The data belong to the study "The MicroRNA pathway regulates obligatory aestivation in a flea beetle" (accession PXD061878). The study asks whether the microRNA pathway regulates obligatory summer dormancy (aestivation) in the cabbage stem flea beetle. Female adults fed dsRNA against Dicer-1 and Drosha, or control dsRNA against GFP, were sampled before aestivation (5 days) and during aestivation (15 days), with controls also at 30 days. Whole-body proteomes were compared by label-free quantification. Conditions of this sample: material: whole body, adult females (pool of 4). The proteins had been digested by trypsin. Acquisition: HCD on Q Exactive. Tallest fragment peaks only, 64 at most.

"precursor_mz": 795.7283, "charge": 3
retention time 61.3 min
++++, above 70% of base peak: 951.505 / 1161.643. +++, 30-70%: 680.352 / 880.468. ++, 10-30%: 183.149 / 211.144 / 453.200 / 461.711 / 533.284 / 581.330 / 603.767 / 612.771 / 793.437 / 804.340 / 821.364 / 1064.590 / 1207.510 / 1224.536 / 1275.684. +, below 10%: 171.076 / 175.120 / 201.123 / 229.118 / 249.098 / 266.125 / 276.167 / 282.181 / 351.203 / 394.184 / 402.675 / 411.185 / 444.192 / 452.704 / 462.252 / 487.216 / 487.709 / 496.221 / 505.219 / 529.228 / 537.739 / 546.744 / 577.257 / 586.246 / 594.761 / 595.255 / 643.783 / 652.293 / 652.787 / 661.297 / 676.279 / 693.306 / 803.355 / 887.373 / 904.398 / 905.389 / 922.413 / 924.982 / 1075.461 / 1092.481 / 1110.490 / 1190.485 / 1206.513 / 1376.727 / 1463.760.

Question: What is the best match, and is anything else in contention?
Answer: QHQQGNQTSTNPIASIFAWTR
Match confidence: almost certain

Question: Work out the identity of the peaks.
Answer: 175.120 is y_1 | 183.149 is internal PI-CO | 201.123 is internal SI | 211.144 is internal PI | 249.098 is b_2-NH3 | 266.125 is b_2 | 276.167 is y_2 | 282.181 is internal PIA | 394.184 is b_3 | 402.675 is b_7-NH3++ | 411.185 is b_7++ | 452.704 is b_8-H2O++ | 453.200 is b_8-NH3++ | 461.711 is b_8++ | 496.221 is b_9-H2O++ | 533.284 is y_4 | 546.744 is b_10-H2O++ | 581.330 is y_10++ | 603.767 is b_11-H2O++ | 612.771 is b_11++ | 652.293 is b_12-H2O++ | 652.787 is b_12-NH3++ | 661.297 is b_12++ | 676.279 is b_6-NH3 | 680.352 is y_5 | 693.306 is b_6 | 793.437 is y_6 | 803.355 is b_7-H2O | 804.340 is b_7-NH3 | 821.364 is b_7 | 880.468 is y_7 | 904.398 is b_8-H2O | 905.389 is b_8-NH3 | 922.413 is b_8 | 951.505 is y_8 | 1064.590 is y_9 | 1092.481 is b_10-H2O | 1110.490 is b_10 | 1161.643 is y_10 | 1207.510 is b_11-NH3 | 1224.536 is b_11 | 1275.684 is y_11 | 1376.727 is y_12 | 1463.760 is y_13

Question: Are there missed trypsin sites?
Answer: Missed sites: 0.

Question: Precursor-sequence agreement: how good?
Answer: Calculation gives m/z 795.7280, hence an error of +0.4 ppm.

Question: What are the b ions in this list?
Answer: b2, b3, b6, b7, b8, b10, b11 and b12.